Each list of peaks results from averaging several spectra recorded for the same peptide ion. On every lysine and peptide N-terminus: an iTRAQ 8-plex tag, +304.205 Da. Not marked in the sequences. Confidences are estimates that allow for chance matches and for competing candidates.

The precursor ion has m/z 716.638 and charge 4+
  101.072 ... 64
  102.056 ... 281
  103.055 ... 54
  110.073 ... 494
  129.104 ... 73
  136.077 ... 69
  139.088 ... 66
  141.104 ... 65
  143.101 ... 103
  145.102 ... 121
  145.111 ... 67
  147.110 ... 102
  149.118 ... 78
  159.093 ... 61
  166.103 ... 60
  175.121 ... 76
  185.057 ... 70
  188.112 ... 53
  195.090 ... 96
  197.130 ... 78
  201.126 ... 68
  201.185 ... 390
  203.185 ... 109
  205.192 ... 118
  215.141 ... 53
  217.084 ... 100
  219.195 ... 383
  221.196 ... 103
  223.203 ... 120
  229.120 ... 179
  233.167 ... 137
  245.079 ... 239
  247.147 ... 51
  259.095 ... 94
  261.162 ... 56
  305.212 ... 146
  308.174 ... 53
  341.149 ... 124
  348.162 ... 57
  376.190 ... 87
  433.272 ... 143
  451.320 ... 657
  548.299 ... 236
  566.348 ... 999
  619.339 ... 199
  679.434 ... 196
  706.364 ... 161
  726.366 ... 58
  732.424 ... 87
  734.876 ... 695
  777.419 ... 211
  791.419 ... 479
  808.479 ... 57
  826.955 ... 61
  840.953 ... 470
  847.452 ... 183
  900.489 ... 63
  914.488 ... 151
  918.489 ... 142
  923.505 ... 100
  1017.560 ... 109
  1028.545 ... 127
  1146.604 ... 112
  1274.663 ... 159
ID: QDAIDAVEQHGIVFIDEIDK
Confidence in the match: near certain, 99%
Competing matches: none close
Modifications: only the fixed ones | Molecular formula: C113[13C]14H203N31[15N]2O41 | Explained intensity: 71% | Cleavages seen: 19 of 19 | Protein: ATP-dependent protease ATPase subunit HslU (hslU, P0A6H5) | Location: 241-260 | Organism: Escherichia coli
Ions assigned:
y(2)	566.348
b(11)++	734.876
y(1)	451.320
imm. H	110.073
b(12)++	791.419
b(13)++	840.953
imm. E	102.056
int. DE	245.079
b(2)	548.299
b(3)	619.339
y(3)	679.434
b(5)	847.452
int. ID	229.120
b(10)++	706.364
b(9)	1274.663
b(14)++	914.488
cleaved tag	305.212
b(1)	433.272
b(6)	918.489
int. FI-CO	233.167
b(16)++	1028.545
b(8)	1146.604
b(7)	1017.560
y(5)	923.505
int. DE-CO	217.084
int. HG	195.090
b(4)	732.424
int. FID	376.190
int. ID-CO	201.126
imm. Q	101.072
b(11)-NH3++	726.366
y(4)	808.479
int. FI	261.162
int. HGI	308.174
int. VF	247.147

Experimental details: The analysed material came from Escherichia coli. The fragmentation method was HCD.